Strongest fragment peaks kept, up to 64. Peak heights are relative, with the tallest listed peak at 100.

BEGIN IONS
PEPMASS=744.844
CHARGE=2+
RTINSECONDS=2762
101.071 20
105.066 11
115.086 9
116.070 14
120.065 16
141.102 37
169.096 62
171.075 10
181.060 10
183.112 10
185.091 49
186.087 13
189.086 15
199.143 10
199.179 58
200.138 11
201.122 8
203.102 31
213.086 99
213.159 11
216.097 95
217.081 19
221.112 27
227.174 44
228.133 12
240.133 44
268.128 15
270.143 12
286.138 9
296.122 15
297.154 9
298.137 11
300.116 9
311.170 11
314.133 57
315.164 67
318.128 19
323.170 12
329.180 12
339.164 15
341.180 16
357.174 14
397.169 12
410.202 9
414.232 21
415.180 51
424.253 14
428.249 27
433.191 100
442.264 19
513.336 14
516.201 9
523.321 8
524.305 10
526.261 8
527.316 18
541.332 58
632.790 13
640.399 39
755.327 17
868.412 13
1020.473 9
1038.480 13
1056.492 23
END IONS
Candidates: {"STPAATGQNDLPDTT": 0.90}
Mods: none | Chemical formula: C60H97N17O27 | Monoisotopic mass: 1487.6740 Da | Intensity explained: 35% | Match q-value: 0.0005 | Protein: Adenosine 5'-monophosphoramidase HINT3 (bma-hint-3, A0A0I9N5X2) | Taxon: Brugia malayi | Precursor neutral mass: 1487.673 Da
Assigned peaks: y1 = 120.065, y2 = 221.112, y4 = 433.191, b2 = 189.086, b3 = 286.138, b4 = 357.174, b11 = 1056.492, y2-H2O = 203.102, y3-H2O = 318.128, y4-H2O = 415.180, b2-H2O = 171.075, b3-H2O = 268.128, b4-H2O = 339.164, b5-H2O = 410.202, b11-H2O = 1038.480, a4 = 329.180, internal PAA = 240.133, internal TPA = 270.143, internal PDT-H2O = 296.122, internal PDT = 314.133, internal TPAA = 341.180, internal PAATGQ = 526.261, imm(Q) = 101.071

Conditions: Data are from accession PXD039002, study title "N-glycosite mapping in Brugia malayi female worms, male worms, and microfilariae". The biological source of the sample is Brugia malayi. Peptides were produced with trypsin as the protease. Mass spectrometer: Q Exactive. Fragmentation method: HCD.